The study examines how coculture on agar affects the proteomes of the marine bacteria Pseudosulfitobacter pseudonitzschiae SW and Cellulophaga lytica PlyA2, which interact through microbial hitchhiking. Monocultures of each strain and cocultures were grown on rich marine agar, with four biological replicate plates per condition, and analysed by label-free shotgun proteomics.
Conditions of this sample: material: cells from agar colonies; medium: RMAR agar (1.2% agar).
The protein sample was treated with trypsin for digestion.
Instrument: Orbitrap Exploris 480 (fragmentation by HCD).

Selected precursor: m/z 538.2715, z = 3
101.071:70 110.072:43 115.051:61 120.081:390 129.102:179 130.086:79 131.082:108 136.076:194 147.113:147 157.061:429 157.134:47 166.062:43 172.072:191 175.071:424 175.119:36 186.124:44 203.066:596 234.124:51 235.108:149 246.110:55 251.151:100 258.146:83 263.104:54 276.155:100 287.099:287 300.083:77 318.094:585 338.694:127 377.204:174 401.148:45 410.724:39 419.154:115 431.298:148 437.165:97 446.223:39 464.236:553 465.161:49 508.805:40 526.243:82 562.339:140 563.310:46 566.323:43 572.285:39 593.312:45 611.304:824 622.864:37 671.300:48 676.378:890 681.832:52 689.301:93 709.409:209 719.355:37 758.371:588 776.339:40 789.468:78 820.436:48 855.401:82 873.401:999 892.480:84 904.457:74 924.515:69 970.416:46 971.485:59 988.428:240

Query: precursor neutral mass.
Result 1611.793 Da; calc: (m/z − 1.00728) × 3.

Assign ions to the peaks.
101.07: imm(Q), 110.07: imm(H), 120.08: imm(F), 129.10: y1-H2O, 130.09: y1-NH3, 136.08: imm(Y), 147.11: y1, 251.15: b2, 410.72: y7-NH3 2+, 431.30: y4, 526.24: b5, 562.34: y5, 671.30: b6-H2O, 681.83: y12 2+, 689.30: b6, 709.41: y6, 776.34: b7, 820.44: y7-NH3

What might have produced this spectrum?
- LHGMSYSQFMGKVK (very strong)
Probably mixed in: SDDFFSTEK/2 at m/z 538.23, with 203.07: b2, 276.16: y2, 318.09: b3, 377.20: y3, 464.24: y4, 465.16: b4, 611.30: y5, 758.37: y6, 873.40: y7, 988.43: y8